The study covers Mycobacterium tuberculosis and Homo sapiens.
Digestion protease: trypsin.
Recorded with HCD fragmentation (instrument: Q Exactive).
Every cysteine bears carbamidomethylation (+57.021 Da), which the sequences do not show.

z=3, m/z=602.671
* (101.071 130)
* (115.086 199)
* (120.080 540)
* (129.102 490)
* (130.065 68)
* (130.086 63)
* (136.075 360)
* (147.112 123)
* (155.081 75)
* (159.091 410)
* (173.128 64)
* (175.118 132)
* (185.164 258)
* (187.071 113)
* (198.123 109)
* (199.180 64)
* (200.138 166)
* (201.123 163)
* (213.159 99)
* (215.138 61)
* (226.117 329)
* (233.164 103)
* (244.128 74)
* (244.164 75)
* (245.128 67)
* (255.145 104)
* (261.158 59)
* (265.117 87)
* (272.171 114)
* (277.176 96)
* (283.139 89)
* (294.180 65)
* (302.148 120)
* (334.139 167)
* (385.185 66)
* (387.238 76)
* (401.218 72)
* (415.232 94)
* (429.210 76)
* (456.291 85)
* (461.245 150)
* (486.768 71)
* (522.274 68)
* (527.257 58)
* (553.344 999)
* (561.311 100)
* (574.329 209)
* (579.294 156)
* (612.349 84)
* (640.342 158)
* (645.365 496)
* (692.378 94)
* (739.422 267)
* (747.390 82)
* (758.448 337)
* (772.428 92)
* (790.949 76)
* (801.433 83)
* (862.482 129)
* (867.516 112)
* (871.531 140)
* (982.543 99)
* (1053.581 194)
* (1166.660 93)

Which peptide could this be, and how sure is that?
PQGPFLIADKWPALPR
P(correct): 0.99

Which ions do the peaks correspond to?
immonium Q	101.071
immonium F	120.080
int(GP)	155.081
immonium W	159.091
y1	175.118
int(AD)	187.071
a2	198.123
b2	226.117
int(FL-28)	233.164
int(DK)	244.128
int(PF)	245.128
a3	255.145
int(FL)	261.158
y2	272.171
y5^2	277.176
b3	283.139
int(GPF)	302.148
int(GPFL)	415.232
y4	456.291
b5	527.257
y5	553.344
a6	612.349
b6	640.342
y6	739.422
y14^2	790.949
y7	867.516
y8	982.543
y9	1053.581
y10	1166.660

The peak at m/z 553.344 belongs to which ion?
m/z 553.344 is assigned as y5, that is, the last 5 residues (PALPR), charge 1+.

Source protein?
Matrix metalloproteinase-9 (MMP9, P14780, Homo sapiens), residues 550 to 565.

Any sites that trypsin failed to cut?
1 left uncut: after K10.